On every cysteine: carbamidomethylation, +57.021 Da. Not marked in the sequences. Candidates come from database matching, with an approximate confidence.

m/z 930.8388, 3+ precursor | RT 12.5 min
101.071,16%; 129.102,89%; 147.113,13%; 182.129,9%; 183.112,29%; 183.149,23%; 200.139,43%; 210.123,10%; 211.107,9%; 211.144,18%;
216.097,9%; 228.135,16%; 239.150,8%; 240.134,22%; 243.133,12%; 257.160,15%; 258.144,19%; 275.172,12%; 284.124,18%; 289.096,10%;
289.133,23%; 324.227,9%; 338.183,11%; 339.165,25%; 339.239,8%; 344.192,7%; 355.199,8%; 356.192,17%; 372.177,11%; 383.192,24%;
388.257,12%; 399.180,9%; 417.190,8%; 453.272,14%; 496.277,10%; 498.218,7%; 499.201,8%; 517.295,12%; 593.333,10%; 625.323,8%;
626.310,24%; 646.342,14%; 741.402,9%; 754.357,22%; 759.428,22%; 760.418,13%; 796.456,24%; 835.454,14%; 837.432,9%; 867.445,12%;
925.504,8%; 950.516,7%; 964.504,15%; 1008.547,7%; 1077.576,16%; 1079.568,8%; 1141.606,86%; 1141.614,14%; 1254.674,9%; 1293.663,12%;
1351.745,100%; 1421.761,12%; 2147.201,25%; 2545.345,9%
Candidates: {"QVQCKPLLESQKPLPDAVLEELQK": 0.99}
PTMs: only the fixed ones
Formula: C123H208N32O39S
Calculated mass: 2789.4997 Da
Matched intensity: 80%
Bond coverage: 12 of 23
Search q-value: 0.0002
Measured neutral mass: 2789.495 Da
Identified fragments: y12 = 1351.745, y1-H2O = 129.102, y10 = 1141.606, a2 = 200.139, b3-NH3 = 339.165, y19 = 2147.201, b5-H2O = 626.310, int(PDAV) = 383.192, int(CK) = 289.133, int(PL-CO) = 183.149, y6 = 759.428, y2-NH3 = 258.144, int(PL) = 211.144, int(PDA) = 284.124, b3 = 356.192, a1 = 101.071, b2 = 228.135, y2-H2O = 257.160, int(PLLE) = 453.272, y5 = 646.342, y1 = 147.113, int(LE) = 243.133, y3 = 388.257, y2 = 275.172, y4 = 517.295, b12-H2O = 1421.761, b11-H2O = 1293.663, b3-H2O = 338.183, int(LEE) = 372.177, b2-H2O = 210.123, int(PDAVL) = 496.277, int(PLPDAV) = 593.333, int(QC) = 289.096, int(PLL) = 324.227, y22-H2O = 2545.345, b2-NH3 = 211.107, b7-NH3 = 837.432, y11 = 1254.674, int(SQ) = 216.097, y6-H2O = 741.402, int(KPL) = 339.239, int(PDAVLE) = 625.323, int(QCK) = 417.190, b9-NH3 = 1079.568, b4-NH3 = 499.201, b8-NH3 = 950.516, int(SQK) = 344.192, b4-H2O = 498.218

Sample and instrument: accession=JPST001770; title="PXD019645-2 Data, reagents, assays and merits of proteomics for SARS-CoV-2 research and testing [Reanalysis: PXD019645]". Proteins were subjected to digestion with trypsin. Instrument of acquisition: Orbitrap Fusion Lumos.